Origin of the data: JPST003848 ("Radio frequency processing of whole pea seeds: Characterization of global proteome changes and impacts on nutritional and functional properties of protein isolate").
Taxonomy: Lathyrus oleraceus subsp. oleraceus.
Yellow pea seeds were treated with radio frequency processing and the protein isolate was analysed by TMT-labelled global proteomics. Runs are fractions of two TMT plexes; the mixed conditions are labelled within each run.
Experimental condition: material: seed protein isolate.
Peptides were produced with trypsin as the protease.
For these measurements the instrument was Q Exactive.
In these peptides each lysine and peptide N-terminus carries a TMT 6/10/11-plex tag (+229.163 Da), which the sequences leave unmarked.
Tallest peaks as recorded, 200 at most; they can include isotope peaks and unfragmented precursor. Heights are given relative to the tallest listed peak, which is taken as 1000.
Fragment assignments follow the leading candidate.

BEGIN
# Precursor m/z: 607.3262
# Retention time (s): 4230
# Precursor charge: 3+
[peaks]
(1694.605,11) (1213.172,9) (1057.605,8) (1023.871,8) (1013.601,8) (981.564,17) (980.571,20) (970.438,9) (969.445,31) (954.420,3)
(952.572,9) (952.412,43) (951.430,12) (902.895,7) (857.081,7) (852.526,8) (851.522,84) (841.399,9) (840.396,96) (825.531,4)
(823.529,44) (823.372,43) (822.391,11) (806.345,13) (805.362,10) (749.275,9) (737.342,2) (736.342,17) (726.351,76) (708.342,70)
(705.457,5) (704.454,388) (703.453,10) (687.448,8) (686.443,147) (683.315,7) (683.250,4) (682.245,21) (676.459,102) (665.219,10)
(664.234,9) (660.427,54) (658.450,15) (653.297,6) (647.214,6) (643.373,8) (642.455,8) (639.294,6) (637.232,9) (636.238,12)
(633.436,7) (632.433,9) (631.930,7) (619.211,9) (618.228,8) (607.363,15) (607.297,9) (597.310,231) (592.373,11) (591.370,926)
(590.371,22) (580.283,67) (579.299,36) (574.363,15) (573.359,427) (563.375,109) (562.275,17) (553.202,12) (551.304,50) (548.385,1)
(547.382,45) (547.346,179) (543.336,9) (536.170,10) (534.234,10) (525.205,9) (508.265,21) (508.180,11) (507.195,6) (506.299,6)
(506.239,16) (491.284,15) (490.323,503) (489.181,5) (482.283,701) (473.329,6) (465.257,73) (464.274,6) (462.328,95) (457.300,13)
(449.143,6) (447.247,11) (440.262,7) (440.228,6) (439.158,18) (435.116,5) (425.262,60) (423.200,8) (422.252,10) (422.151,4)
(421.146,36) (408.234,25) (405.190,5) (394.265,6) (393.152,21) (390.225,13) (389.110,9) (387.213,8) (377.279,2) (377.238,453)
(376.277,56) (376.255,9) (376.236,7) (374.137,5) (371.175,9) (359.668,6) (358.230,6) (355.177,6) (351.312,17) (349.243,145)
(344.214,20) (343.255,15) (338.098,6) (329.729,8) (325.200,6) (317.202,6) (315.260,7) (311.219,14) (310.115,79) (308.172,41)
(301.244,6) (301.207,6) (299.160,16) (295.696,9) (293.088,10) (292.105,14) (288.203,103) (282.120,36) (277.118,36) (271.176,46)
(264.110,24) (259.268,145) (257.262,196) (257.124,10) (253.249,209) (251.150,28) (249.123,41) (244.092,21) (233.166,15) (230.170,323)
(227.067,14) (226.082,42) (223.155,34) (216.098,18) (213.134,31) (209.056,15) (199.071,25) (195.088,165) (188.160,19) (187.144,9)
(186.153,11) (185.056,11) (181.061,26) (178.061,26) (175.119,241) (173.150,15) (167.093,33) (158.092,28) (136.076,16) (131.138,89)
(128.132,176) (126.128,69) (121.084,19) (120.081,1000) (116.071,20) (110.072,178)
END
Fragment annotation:
110.072: immonium H
120.081: immonium F
121.084: immonium F isotope
126.128: reporter ion
128.132: reporter ion
131.138: reporter ion
158.092: y1-17
167.093: int(GH-28)
175.119: y1
195.088: int(GH)
213.134: y3^2
216.098: int(EN-28)
223.155: int(HI-28)
226.082: int(EN-18)
230.170: whole tag
244.092: int(EN)
249.123: int(FE-28)
251.150: int(HI)
271.176: y2-17
277.118: int(FE)
288.203: y2
299.160: y5^2
308.172: int(GHI)
310.115: int(N(deam)GH)
349.243: a1
377.238: b1
408.234: y3-17
423.200: int(N(deam)GHI)
425.262: y3
439.158: int(EN(deam)GH)
462.328: a2
464.274: y4-18
465.257: y4-17
482.283: y4
490.323: b2
563.375: a3
573.359: b3-18
574.363: b3-18 isotope
580.283: y5-17
591.370: b3
592.373: b3 isotope
597.310: y5
676.459: a4
686.443: b4-18
687.448: b4-18 isotope
704.454: b4
705.457: b4 isotope
708.342: y6-18
726.351: y6
822.391: y7-18
823.372: y7-17
823.529: a5
840.396: y7
841.399: y7 isotope
851.522: b5
852.526: b5 isotope
951.430: y8-18
952.412: y8-17
952.572: a6
969.445: y8
980.571: b6
Possible sequences: {"FLTLFENEN(deam)GHIR": "near certain"}
Molecular formula: C80[13C]4H127N20[15N]O24
Theoretical neutral mass: 1818.9467 Da
Precursor error: +5.5 ppm
Matched intensity: 79%
Cleavages seen: 12 of 12
Stretches of unproven order: none